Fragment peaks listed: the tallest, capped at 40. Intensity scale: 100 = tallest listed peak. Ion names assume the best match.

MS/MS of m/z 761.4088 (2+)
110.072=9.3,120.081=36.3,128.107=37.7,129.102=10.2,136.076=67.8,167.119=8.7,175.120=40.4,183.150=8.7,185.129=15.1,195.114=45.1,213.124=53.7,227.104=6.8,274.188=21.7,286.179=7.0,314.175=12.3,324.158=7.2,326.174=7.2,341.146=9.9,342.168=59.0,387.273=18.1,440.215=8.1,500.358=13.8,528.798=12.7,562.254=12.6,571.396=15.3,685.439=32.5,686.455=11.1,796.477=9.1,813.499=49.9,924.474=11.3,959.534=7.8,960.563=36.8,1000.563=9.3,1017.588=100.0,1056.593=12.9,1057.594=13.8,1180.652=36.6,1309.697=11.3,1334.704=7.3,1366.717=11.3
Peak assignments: y1 at 175.120 | y2 at 274.188 | y3 at 387.273 | y4 at 500.358 | y5 at 571.396 | y6 at 685.439 | y7 at 813.499 | y8 at 960.563 | y9 at 1017.588 | y10 at 1180.652 | y11 at 1309.697 | y12 at 1366.717 | b2 at 213.124 | b3 at 342.168 | b5 at 562.254 | y7-NH3 at 796.477 | y9-NH3 at 1000.563 | b2-H2O at 195.114 | b3-H2O at 324.158 | a1 at 128.107 | a2 at 185.129 | a3 at 314.175 | Imm-F at 120.081 | Imm-Y at 136.076
Likeliest peptide: [Acetyl]-LGEYGFQNALIVR [fairly high]
Modifications: acetylation on the N-terminus; Molecular formula: C70H108N18O20; Calculated monoisotopic mass: 1520.7987 Da; Precursor mass error: +2.8 ppm; Matched intensity: 83%; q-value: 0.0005; Source protein: Albumin (ALB, P02769); Residues: 421-433; Residues whose order the peaks leave open: none

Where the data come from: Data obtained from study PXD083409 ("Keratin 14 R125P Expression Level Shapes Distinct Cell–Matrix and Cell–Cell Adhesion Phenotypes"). Source organism: Homo sapiens. Cells grown 72 h, crosslinked with DTBP, lysed in RIPA, cell bodies washed off, adhesion complexes scraped, acetone-precipitated, in-gel trypsin digested; nanoLC-MS/MS (UltiMate 3000, Q Exactive HF, 60 min gradient), Mascot/Scaffold spectral counting. The sample: material: integrin adhesion complexes from keratinocytes; time: 72 h culture; extract: DTBP-crosslinked integrin adhesion complex isolation, in-gel trypsin digestion. The peptides come from proteins digested with trypsin. Spectra from Q Exactive HF.